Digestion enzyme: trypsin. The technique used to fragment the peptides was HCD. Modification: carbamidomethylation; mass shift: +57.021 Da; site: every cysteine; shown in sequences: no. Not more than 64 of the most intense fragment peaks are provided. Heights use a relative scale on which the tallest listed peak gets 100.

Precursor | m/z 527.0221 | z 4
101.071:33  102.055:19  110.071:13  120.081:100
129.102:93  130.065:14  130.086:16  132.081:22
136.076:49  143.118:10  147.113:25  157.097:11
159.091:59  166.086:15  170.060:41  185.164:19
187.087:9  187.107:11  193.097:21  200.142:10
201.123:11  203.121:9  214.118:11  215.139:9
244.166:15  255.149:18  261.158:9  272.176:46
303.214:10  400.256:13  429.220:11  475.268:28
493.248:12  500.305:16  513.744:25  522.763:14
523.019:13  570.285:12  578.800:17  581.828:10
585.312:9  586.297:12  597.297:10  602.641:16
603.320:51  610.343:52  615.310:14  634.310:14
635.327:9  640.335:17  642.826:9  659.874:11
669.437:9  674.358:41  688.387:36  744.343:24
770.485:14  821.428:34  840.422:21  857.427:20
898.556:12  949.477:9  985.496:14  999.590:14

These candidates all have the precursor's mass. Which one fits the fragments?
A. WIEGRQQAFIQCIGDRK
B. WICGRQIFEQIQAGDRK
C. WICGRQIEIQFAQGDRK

Choice C (WICGRQIEIQFAQGDRK). Count the b and y ions that match: 7 for A, 7 for B and 11 for C.

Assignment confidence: very high
Fragment matches: 101.071 Imm-Q; 102.055 Imm-E; 120.081 Imm-F; 129.102 y(1)-H2O; 130.086 y(1)-NH3; 147.113 y(1); 159.091 y(4)(3+); 272.176 a(2); 303.214 y(2); 513.744 b(8)-NH3(2+); 522.763 prec-NH3(4+); 523.019 prec-NH3(4+) M+1; 570.285 b(9)-NH3(2+); 578.800 b(9)(2+); 585.312 y(5)-H2O; 586.297 y(5)-NH3; 602.641 y(15)(3+); 603.320 y(5); 634.310 b(10)-NH3(2+); 640.335 y(16)(3+); 642.826 b(10)(2+); 674.358 y(6); 821.428 y(7); 949.477 y(8)